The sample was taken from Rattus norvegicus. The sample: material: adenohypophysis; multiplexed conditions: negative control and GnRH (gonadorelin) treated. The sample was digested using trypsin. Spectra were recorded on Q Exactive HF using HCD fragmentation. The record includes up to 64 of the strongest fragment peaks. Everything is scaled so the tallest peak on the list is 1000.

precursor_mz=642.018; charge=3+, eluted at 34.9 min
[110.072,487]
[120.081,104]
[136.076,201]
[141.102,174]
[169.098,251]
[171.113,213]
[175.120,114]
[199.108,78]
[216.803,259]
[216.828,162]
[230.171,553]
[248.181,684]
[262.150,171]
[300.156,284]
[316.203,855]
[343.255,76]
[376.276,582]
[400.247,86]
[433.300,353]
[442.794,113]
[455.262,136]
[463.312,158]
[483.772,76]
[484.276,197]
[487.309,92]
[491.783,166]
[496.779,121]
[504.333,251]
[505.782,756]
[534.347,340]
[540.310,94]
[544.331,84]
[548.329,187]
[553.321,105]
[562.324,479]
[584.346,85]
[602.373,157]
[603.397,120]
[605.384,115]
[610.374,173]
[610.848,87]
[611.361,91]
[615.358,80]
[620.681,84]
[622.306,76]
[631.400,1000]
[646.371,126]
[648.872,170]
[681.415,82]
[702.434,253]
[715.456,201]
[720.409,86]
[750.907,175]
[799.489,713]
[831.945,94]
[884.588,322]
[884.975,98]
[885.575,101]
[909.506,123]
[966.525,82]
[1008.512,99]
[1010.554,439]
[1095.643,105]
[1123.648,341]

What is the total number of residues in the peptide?
13 amino acid residues.

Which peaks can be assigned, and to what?
376.276 (y(1)) | 463.312 (y(2)) | 610.374 (y(3)) | 681.415 (y(4)) | 343.255 (b(1)) | 602.373 (b(4)) | 715.456 (b(5)) | 484.276 (b(7)^2+) | 620.681 (parent-CH4SO^3+) | 110.072 (imm(H)) | 120.081 (imm(F)) | 230.171 (cleaved tag)

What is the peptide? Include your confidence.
{"[+229.1629]-ISTAIHDM[+15.9949]EAFSK[+229.1629]": "99%"}

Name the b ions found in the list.
b1, b4, b5 and b7.